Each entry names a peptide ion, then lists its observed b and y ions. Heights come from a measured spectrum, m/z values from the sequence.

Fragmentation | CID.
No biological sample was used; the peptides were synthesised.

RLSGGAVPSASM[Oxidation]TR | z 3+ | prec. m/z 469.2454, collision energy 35
175.12	2	y(1)
179.12	1	b(3) 2+
212.10	1	y(3) 2+
255.62	1	y(4) 2+
270.19	1	b(2)
271.66	1	b(6) 2+
276.17	2	y(2)
291.14	1	y(5) 2+
321.19	21	b(7) 2+
334.66	1	y(6) 2+
369.72	2	b(8) 2+
383.18	100	y(7) 2+
413.23	3	b(9) 2+
414.25	1	b(4)
423.20	2	y(3)
432.72	2	y(8) 2+
448.75	8	b(10) 2+
471.27	1	b(5)
492.27	1	b(11) 2+
496.75	1	y(10) 2+
510.23	6	y(4)
525.26	1	y(11) 2+
542.30	17	b(6)
565.78	4	b(12) 2+
581.27	2	y(5)
616.31	1	b(13) 2+
625.31	1	y(13) 2+
641.37	62	b(7)
668.30	2	y(6)
738.43	1	b(8)
765.36	17	y(7)
825.46	1	b(9)
864.42	1	y(8)
896.49	1	b(10)

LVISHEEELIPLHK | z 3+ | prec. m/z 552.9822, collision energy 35
199.13	1	y(3) 2+
213.16	6	b(2)
247.66	3	y(4) 2+
275.67	1	b(5) 2+
284.17	1	y(2)
304.20	2	y(5) 2+
326.24	1	b(3)
340.19	1	b(6) 2+
360.74	1	y(6) 2+
397.26	2	y(3)
404.71	8	b(7) 2+
413.28	1	b(4)
425.26	5	y(7) 2+
469.23	5	b(8) 2+
494.31	36	y(4)
525.78	15	b(9) 2+
554.31	1	y(9) 2+
582.32	4	b(10) 2+
607.39	9	y(5)
622.84	3	y(10) 2+
630.85	2	b(11) 2+
666.35	17	y(11) 2+
679.38	14	b(6)
687.39	1	b(12) 2+
720.48	4	y(6)
722.89	100	y(12) 2+
755.92	3	b(13) 2+
772.43	10	y(13) 2+
808.42	6	b(7)
849.52	7	y(7)
937.46	7	b(8)
978.56	1	y(8)
1050.55	11	b(9)
1107.60	1	y(9)
1163.63	2	b(10)
1244.66	1	y(10)
1260.68	1	b(11)
1373.77	1	b(12)

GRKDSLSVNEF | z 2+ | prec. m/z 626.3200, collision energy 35
214.13	5	b(2)
295.13	5	y(2)
329.19	1	b(6) 2+
342.22	4	b(3)
409.17	17	y(3)
422.24	9	b(8) 2+
457.25	36	b(4)
479.26	21	b(9) 2+
508.24	8	y(4)
519.76	1	y(9) 2+
543.78	100	b(10) 2+
544.28	38	b(5)
595.27	14	y(5)
657.37	46	b(6)
708.36	3	y(6)
744.40	19	b(7)
795.39	6	y(7)
843.47	94	b(8)
910.42	1	y(8)
957.51	32	b(9)
1038.51	3	y(9)
1086.55	3	b(10)

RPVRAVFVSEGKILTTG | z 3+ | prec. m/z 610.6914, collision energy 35
177.09	2	y(2)
177.12	2	b(3) 2+
254.16	3	b(2)
255.17	3	b(4) 2+
278.13	6	y(3)
290.69	1	b(5) 2+
340.22	4	b(6) 2+
345.21	2	y(7) 2+
353.23	3	b(3)
391.22	3	y(4)
453.25	5	y(9) 2+
463.29	12	b(8) 2+
504.30	9	y(5)
509.33	51	b(4)
571.33	49	b(10) 2+
576.32	23	y(11) 2+
580.37	58	b(5)
599.84	41	b(11) 2+
632.40	6	y(6)
661.37	2	y(13) 2+
663.89	47	b(12) 2+
679.44	6	b(6)
689.42	8	y(7)
720.43	58	b(13) 2+
739.42	9	y(14) 2+
776.97	100	b(14) 2+
818.46	20	y(8)
826.50	8	b(7)
827.49	18	b(15) 2+
837.48	11	y(16) 2+
905.49	6	y(9)
925.57	3	b(8)
1004.56	1	y(10)
1012.61	1	b(9)
1151.63	1	y(11)
1198.67	1	b(11)
1321.74	1	y(13)
1326.76	1	b(12)

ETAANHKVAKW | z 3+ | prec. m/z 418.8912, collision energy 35
167.10	2	y(2) 2+
205.10	22	y(1)
231.10	11	b(2)
252.15	7	y(4) 2+
302.13	2	b(3)
312.64	1	b(6) 2+
316.20	33	y(5) 2+
333.19	3	y(2)
373.17	2	b(4)
376.69	7	b(7) 2+
384.73	33	y(6) 2+
404.23	32	y(3)
441.75	60	y(7) 2+
477.27	60	y(8) 2+
487.21	1	b(5)
503.30	31	y(4)
512.79	100	y(9) 2+
525.79	84	b(10) 2+
563.31	4	y(10) 2+
624.27	2	b(6)
631.39	2	y(5)
922.47	1	b(9)

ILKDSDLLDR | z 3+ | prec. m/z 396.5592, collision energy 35
175.12	12	y(1)
202.12	9	y(3) 2+
227.18	16	b(2)
235.65	1	b(4) 2+
258.66	11	y(4) 2+
279.17	1	b(5) 2+
290.15	42	y(2)
316.17	1	y(5) 2+
336.68	17	b(6) 2+
355.27	3	b(3)
359.69	1	y(6) 2+
393.22	1	b(7) 2+
403.23	59	y(3)
449.77	5	b(8) 2+
470.30	1	b(4)
481.25	100	y(8) 2+
507.28	2	b(9) 2+
516.31	14	y(4)
537.79	75	y(9) 2+
557.33	2	b(5)
631.34	1	y(5)
672.36	25	b(6)
718.37	1	y(6)
785.44	15	b(7)
833.40	2	y(7)